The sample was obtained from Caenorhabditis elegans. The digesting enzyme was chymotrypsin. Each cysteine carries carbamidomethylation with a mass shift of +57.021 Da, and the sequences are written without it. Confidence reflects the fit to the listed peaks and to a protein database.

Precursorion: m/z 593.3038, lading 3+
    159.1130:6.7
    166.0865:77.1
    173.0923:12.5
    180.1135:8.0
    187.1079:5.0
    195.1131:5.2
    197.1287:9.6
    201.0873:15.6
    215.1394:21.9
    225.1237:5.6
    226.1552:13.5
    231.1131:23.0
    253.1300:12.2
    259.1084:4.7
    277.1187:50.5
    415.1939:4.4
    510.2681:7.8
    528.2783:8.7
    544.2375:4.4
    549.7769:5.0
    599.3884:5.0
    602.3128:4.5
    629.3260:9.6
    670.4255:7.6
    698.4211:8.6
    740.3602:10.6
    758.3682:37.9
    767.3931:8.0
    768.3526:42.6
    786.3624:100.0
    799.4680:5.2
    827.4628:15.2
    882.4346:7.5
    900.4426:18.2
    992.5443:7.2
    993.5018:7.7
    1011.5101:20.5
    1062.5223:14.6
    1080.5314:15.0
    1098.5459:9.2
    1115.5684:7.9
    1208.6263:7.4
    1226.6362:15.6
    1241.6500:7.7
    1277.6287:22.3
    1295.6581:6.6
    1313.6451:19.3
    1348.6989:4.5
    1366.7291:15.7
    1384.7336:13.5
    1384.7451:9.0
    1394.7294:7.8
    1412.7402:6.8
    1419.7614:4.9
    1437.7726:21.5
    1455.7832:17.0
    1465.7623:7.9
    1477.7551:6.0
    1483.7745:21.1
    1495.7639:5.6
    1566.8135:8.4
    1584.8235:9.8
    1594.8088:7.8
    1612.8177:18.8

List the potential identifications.
ELEREEPKSKSVAEF (prob. 99%)

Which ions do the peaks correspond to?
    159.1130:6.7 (internal SV-CO)
    166.0865:77.1 (y1)
    173.0923:12.5 (internal AE-CO)
    180.1135:8.0 (unassigned)
    187.1079:5.0 (internal SV)
    195.1131:5.2 (unassigned)
    197.1287:9.6 (unassigned)
    201.0873:15.6 (internal AE)
    215.1394:21.9 (a2)
    225.1237:5.6 (b2-H2O)
    226.1552:13.5 (internal PK)
    231.1131:23.0 (unassigned)
    253.1300:12.2 (unassigned)
    259.1084:4.7 (unassigned)
    277.1187:50.5 (y2-H2O)
    415.1939:4.4 (internal ERE)
    510.2681:7.8 (b4-H2O)
    528.2783:8.7 (b4)
    544.2375:4.4 (internal EREE)
    549.7769:5.0 (b9^2)
    599.3884:5.0 (unassigned)
    602.3128:4.5 (unassigned)
    629.3260:9.6 (unassigned)
    670.4255:7.6 (unassigned)
    698.4211:8.6 (unassigned)
    740.3602:10.6 (unassigned)
    758.3682:37.9 (a6)
    767.3931:8.0 (y7)
    768.3526:42.6 (b6-H2O)
    786.3624:100.0 (b6)
    799.4680:5.2 (unassigned)
    827.4628:15.2 (unassigned)
    882.4346:7.5 (unassigned)
    900.4426:18.2 (unassigned)
    992.5443:7.2 (y9)
    993.5018:7.7 (b8-H2O)
    1011.5101:20.5 (b8)
    1062.5223:14.6 (unassigned)
    1080.5314:15.0 (b9-H2O)
    1098.5459:9.2 (b9)
    1115.5684:7.9 (unassigned)
    1208.6263:7.4 (b10-H2O)
    1226.6362:15.6 (b10)
    1241.6500:7.7 (unassigned)
    1277.6287:22.3 (unassigned)
    1295.6581:6.6 (b11-H2O)
    1313.6451:19.3 (unassigned)
    1348.6989:4.5 (unassigned)
    1366.7291:15.7 (unassigned)
    1384.7336:13.5 (unassigned)
    1384.7451:9.0 (a12)
    1394.7294:7.8 (b12-H2O)
    1412.7402:6.8 (b12)
    1419.7614:4.9 (unassigned)
    1437.7726:21.5 (unassigned)
    1455.7832:17.0 (a13)
    1465.7623:7.9 (b13-H2O)
    1477.7551:6.0 (unassigned)
    1483.7745:21.1 (b13)
    1495.7639:5.6 (unassigned)
    1566.8135:8.4 (unassigned)
    1584.8235:9.8 (a14)
    1594.8088:7.8 (b14-H2O)
    1612.8177:18.8 (b14)